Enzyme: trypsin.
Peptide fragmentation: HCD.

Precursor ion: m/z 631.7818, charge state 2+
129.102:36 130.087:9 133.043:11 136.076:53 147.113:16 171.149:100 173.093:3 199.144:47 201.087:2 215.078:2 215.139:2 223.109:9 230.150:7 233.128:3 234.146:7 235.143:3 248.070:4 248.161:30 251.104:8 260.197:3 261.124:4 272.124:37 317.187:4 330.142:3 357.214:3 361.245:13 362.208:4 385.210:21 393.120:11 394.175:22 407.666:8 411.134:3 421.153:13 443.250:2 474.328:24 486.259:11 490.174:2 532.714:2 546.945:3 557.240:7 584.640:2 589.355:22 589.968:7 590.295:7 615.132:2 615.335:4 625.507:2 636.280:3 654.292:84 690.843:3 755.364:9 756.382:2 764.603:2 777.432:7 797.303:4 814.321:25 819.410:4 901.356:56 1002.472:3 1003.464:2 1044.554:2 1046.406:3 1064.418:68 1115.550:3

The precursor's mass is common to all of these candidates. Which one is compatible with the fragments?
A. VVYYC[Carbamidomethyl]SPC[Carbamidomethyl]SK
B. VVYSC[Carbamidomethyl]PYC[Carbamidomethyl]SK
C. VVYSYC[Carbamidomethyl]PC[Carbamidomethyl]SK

Option B: VVYSC[Carbamidomethyl]PYC[Carbamidomethyl]SK.

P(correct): 0.99
Matched peaks:
mz,ion
129.10,y1-H2O
130.09,y1-NH3
133.04,immonium C(cam)
136.08,immonium Y
147.11,y1
171.15,a2
199.14,b2
223.11,internal YS-CO
233.13,internal PY-CO
234.15,y2
248.07,internal SC[Carbamidomethyl]
251.10,internal YS
261.12,internal PY
362.21,b3
394.18,y3
407.67,y6^2
411.13,internal YSC[Carbamidomethyl]
421.15,internal C[Carbamidomethyl]PY
532.71,y8^2
557.24,y4
636.28,y5-H2O
654.29,y5
797.30,y6-NH3
814.32,y6
901.36,y7
1046.41,y8-H2O
1064.42,y8